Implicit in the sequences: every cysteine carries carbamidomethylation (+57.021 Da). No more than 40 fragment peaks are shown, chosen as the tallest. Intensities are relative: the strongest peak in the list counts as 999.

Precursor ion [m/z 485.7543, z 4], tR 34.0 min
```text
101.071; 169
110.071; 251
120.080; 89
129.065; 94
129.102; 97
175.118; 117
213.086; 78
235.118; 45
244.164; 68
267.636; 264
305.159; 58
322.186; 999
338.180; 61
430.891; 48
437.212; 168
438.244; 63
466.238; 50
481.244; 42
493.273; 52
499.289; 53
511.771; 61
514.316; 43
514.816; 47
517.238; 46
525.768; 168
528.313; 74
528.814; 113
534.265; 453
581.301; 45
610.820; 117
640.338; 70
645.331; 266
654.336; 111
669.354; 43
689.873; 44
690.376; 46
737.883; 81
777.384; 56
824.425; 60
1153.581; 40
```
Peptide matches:
1. GASLHHGRPHLGSVPDFR (99%)
Calculated monoisotopic mass: 1938.9925 Da
Precursor error: -2.3 ppm
Backbone bonds with an ion: 12 of 17
Species: Homo sapiens
Residues whose order the peaks leave open: G1-A2, S3-H5, G7-P9
Labelled peaks:
y1: 175.118
y2: 322.186
y3: 437.212
y4: 534.265
y4^2: 267.636
y7: 777.384
y12^2: 669.354
y13^2: 737.883
b2: 129.065
b5: 466.238
b9^3: 305.159
b10^2: 525.768
b12^2: 610.820
b13^2: 654.336
y4-17: 517.238
b13-18^2: 645.331
a2: 101.071
a5: 438.244
internal-PD: 213.086
internal-PH: 235.118
internal-SLH: 338.180
imm H: 110.071
imm F: 120.080

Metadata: organism=Homo sapiens. The digestion used trypsin. MS/MS fragmentation: HCD.